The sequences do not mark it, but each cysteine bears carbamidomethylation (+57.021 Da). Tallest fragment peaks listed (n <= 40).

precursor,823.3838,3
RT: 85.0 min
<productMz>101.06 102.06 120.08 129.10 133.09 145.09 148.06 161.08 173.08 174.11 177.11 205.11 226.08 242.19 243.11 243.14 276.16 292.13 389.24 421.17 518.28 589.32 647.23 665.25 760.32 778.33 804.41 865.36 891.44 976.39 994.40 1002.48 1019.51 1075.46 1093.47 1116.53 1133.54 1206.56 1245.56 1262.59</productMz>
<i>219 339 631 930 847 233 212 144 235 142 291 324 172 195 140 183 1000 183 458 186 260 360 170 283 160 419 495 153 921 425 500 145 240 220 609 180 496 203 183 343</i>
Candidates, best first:
1. SGFEDELSEVLENQSSQAELKE (99%)
PTMs: none | Chemical formula: C103H162N26O44 | Precursor mass error: +2.3 ppm | Intensity explained: 74% | Cleavages seen: 17 of 21 | Protein's organism: Homo sapiens
Annotation: imm E at 102.06; imm F at 120.08; y1 at 148.06; internal LK at 242.19; internal NQ at 243.11; internal EL at 243.14; y2 at 276.16; b3 at 292.13; y3 at 389.24; b4 at 421.17; y4 at 518.28; y5 at 589.32; b6-H2O at 647.23; b6 at 665.25; b7-H2O at 760.32; b7 at 778.33; y7 at 804.41; b8 at 865.36; y8 at 891.44; b9-H2O at 976.39; b9 at 994.40; y9-NH3 at 1002.48; y9 at 1019.51; b10-H2O at 1075.46; b10 at 1093.47; y10-NH3 at 1116.53; y10 at 1133.54; b11 at 1206.56; y11-NH3 at 1245.56; y11 at 1262.59

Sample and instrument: Species: Homo sapiens. Experimental condition: genotype: wild type. No protease step here; the peptides were measured undigested. Run on Orbitrap Exploris 480.